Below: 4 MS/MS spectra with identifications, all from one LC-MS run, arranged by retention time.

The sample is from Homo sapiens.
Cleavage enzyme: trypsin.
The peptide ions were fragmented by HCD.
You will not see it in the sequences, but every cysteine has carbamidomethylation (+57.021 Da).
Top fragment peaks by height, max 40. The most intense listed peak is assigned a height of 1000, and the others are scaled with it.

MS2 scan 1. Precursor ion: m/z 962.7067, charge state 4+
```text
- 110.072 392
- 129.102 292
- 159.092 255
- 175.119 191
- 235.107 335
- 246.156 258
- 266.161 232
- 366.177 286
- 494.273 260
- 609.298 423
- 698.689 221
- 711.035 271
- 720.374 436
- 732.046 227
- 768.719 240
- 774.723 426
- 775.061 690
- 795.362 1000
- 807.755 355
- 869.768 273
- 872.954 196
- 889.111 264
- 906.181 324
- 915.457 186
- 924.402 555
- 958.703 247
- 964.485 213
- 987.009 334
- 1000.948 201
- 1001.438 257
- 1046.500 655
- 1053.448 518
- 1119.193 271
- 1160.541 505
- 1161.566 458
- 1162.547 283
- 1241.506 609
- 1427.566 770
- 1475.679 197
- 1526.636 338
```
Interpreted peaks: 175.119 y1 +R; 246.156 y2 +A; 609.298 y5 +FSE; 795.362 y7 +GE; 924.402 y8 +E; 1053.448 y9 +E; 1241.506 y11 +GM; 1427.566 y13 +GE; 1526.636 y14 +V; 366.177 b3 +LDH; 494.273 b4 +K; 987.009 b16^2; 720.374 b17^3 +W; 1161.566 b18^2 +Y; 774.723 b18^3; 807.755 b19^3 +V; 869.768 b21^3 +GE; 235.107 internal-YA; 266.161 internal-HK; 110.072 H immonium; 159.092 W immonium; 775.061 b18^3 M+1
ID: LDHKFDLMYAKRAFVHWYVGEGMEEGEFSEAR
Confidence: probable
Intensity explained: 65%
Backbone bonds with an ion: 13 of 31
Observed mass: 3846.798 Da

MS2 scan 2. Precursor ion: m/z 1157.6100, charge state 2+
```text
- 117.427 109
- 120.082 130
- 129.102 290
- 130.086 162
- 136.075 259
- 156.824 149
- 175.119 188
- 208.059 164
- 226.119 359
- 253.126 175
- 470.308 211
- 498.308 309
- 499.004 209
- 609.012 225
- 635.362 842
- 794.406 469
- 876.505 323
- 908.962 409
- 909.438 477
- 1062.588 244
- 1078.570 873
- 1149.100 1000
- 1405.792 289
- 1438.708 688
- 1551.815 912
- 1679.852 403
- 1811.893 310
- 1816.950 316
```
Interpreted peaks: 175.119 y1 +R; 794.406 y7; 909.438 y8 +D; 1438.708 y13; 1551.815 y14 +L; 1679.852 y15 +Q; 1816.950 y16 +H; 908.962 y16^2; 498.308 b5; 635.362 b6 +H; 876.505 b8 +QL; 1062.588 b10 +SV; 1405.792 b13 +TLE; 470.308 a5; 1149.100 precursor-NH3^2; 136.075 Y immonium
ID: GKNVVHQLSVTLEDLYNGATR
Confidence: probable
Intensity explained: 70%
Backbone bonds with an ion: 8 of 20
Observed mass: 2313.205 Da

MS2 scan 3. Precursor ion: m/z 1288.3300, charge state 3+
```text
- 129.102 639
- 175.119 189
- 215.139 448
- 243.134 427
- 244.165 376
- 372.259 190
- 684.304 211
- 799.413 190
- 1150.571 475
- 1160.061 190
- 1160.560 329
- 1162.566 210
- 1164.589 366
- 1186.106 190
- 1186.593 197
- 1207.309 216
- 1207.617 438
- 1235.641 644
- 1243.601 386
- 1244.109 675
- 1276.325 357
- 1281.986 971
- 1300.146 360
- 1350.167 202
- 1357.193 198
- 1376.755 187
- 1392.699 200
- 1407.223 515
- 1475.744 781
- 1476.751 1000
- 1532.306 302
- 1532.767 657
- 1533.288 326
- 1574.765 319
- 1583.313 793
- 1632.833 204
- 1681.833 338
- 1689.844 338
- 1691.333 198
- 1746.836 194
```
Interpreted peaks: 244.165 y2 +PK; 372.259 y3 +K; 1150.571 y10; 1376.755 y12 +IL; 1235.641 y23^2; 1407.223 y26^2 +DLD; 1475.744 y27^2 +H; 1532.306 y28^2 +L; 1689.844 y31^2 +DVT; 243.134 b2 +EI; 799.413 b7; 1164.589 b10 +LHD; 1392.699 b12 +LD; 1186.106 b22^2; 1243.601 b23^2 +D; 1300.146 b24^2 +I; 129.102 y1-H2O; 215.139 a2; 1281.986 precursor-H2O^3; 1244.109 b23^2 M+1
ID: EIIQDVTLHDLDVANARPQGGQDILSMMGQLMKPK selected as M+1
Confidence: probable
Intensity explained: 56%
Backbone bonds with an ion: 13 of 34
Observed mass: 3861.968 Da (M+1 peak)

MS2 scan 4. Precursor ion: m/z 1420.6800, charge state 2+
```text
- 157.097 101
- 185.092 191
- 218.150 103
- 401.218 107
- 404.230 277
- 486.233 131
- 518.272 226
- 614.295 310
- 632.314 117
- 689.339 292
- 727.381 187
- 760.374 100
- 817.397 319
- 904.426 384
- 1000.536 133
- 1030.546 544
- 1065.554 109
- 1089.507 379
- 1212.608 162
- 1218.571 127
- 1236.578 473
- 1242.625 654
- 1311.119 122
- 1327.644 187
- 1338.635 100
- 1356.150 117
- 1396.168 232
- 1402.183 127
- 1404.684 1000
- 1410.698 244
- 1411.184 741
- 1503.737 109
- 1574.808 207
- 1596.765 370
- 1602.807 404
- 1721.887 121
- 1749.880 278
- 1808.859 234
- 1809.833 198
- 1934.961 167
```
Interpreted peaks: 218.150 y2 +AK; 404.230 y3 +W; 518.272 y4 +N; 632.314 y5 +N; 689.339 y6 +G; 760.374 y7 +A; 817.397 y8 +G; 904.426 y9 +S; 1089.507 y11 +GQ; 1236.578 y12 +F; 1596.765 y15 +NFV; 1327.644 y24^2; 1356.150 y25^2 +G; 1808.859 b16; 1218.571 y12-H2O; 1338.635 b25-H2O^2
ID: (ac)-SGPFGQIFRPDNFVFGQSGAGNNWAK
Confidence: confident
Intensity explained: 37%
Backbone bonds with an ion: 14 of 25
Observed mass: 2839.345 Da